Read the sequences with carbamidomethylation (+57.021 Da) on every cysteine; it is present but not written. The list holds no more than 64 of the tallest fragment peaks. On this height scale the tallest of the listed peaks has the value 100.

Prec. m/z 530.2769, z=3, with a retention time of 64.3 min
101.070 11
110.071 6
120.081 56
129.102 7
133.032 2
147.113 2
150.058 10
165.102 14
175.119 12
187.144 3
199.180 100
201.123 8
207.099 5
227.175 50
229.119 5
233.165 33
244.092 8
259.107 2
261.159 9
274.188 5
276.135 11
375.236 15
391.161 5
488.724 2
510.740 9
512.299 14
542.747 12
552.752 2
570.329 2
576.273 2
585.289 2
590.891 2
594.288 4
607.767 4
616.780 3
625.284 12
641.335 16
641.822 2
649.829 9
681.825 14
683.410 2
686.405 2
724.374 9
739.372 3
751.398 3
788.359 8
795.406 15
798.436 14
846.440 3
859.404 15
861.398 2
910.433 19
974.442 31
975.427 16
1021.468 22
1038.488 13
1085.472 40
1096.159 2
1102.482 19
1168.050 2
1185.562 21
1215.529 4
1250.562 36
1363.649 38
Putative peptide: LILFQDAM(+15.99)EHTVR 99%
Calculated mass: 1587.8079 Da
Mass error: +0.6 ppm
Share of listed intensity explained: 71%
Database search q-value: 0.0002
Protein: Dynein heavy chain at 16F (Dhc16F, Q9VWZ3)
Protein positions: 2354-2366
Stretches of unproven order: none
Fragment ions:
101.070 11 Imm-Q
110.071 6 Imm-H
120.081 56 Imm-F
129.102 7 n/a
133.032 2 n/a
147.113 2 n/a
150.058 10 n/a
165.102 14 n/a
175.119 12 y1
187.144 3 n/a
199.180 100 a2
201.123 8 internal TV
207.099 5 n/a
227.175 50 b2
229.119 5 n/a
233.165 33 internal LF-CO
244.092 8 internal QD
259.107 2 n/a
261.159 9 internal LF
274.188 5 y2
276.135 11 internal FQ
375.236 15 y3
391.161 5 internal FQD
488.724 2 n/a
510.740 9 n/a
512.299 14 y4
542.747 12 y9-H2O²⁺
552.752 2 n/a
570.329 2 n/a
576.273 2 n/a
585.289 2 n/a
590.891 2 n/a
594.288 4 n/a
607.767 4 n/a
616.780 3 y10-NH3²⁺
625.284 12 y10²⁺
641.335 16 y5
641.822 2 n/a
649.829 9 y11-CH4SO²⁺
681.825 14 y11²⁺
683.410 2 n/a
686.405 2 n/a
724.374 9 y6-CH4SO
739.372 3 n/a
751.398 3 n/a
788.359 8 y6
795.406 15 y7-CH4SO
798.436 14 n/a
846.440 3 n/a
859.404 15 y7
861.398 2 n/a
910.433 19 y8-CH4SO
974.442 31 y8
975.427 16 n/a
1021.468 22 n/a
1038.488 13 n/a
1085.472 40 y9-NH3
1096.159 2 n/a
1102.482 19 y9
1168.050 2 n/a
1185.562 21 y10-CH4SO
1215.529 4 n/a
1250.562 36 n/a
1363.649 38 n/a

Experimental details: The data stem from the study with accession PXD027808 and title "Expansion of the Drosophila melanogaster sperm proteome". This sample is of Drosophila melanogaster origin. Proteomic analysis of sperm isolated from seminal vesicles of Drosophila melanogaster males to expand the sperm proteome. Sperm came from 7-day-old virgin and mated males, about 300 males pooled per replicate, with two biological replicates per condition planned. Conditions of this sample: strain: w1118; material: sperm from seminal vesicles; time: 7 days old; medium: cornmeal medium. Digestion protease: trypsin. Measurements were performed with Q Exactive as the instrument.